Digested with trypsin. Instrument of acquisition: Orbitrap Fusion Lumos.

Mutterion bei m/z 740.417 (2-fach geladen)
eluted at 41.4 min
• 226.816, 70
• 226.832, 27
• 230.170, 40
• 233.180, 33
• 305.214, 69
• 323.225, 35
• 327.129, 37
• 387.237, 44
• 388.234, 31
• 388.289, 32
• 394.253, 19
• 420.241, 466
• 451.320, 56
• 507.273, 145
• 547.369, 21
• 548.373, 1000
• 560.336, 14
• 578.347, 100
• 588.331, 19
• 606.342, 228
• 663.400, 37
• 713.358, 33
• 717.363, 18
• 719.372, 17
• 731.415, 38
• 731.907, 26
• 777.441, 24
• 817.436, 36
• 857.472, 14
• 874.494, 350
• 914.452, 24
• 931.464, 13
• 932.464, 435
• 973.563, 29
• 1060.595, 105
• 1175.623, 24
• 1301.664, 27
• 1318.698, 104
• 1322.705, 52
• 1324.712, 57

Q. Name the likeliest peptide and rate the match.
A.
- [TMTpro]-N[Deamidated]SVPNDPK[TMTpro] [99%]

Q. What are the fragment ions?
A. 305.214 = cleaved tag | 327.129 = int PND | 420.241 = b1 | 451.320 = y1 | 507.273 = b2 | 548.373 = y2 | 578.347 = a3 | 588.331 = b3-H2O | 606.342 = b3 | 663.400 = y3 | 731.415 = precursor-H2O^2 | 731.907 = precursor-NH3^2 | 777.441 = y4 | 817.436 = b5 | 857.472 = y5-NH3 | 874.494 = y5 | 914.452 = b6-H2O | 932.464 = b6 | 973.563 = y6 | 1060.595 = y7

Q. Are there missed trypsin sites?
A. No missed sites.